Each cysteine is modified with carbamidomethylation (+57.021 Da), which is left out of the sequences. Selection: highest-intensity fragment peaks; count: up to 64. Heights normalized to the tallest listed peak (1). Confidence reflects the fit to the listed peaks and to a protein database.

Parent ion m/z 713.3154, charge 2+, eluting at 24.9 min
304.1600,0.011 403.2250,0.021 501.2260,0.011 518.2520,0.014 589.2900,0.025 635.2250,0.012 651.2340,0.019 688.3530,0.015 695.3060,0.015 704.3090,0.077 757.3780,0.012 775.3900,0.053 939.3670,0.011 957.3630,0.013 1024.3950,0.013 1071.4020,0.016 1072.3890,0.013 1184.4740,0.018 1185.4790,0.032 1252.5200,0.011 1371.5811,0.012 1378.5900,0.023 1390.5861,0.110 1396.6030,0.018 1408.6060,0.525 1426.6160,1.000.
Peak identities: y2 +ER at 304.1600; y3 +V at 403.2250; y4 +D at 518.2520; y5 +A at 589.2900; y6 +V at 688.3530; y7 +S at 775.3900; y9 +D(fe)Q at 1071.4020; y10 +L at 1184.4740; b5 at 651.2340; y4-NH3 at 501.2260; y7-H2O at 757.3780; precursor-H2O++ at 704.3090
Candidates:
  QILDQSVADVER plus an iron(III) ion in place of three protons (+52.911 Da), site not determined: 40%
  another sequence or form: 60%
Observed mass: 1424.616 Da

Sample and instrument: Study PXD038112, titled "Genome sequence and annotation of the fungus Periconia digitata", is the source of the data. Taxon: Periconia digitata. The sample: strain: Y3 (CNCM I-4278); material: mycelium. Proteolysis was carried out with trypsin. Which instrument? timsTOF Pro.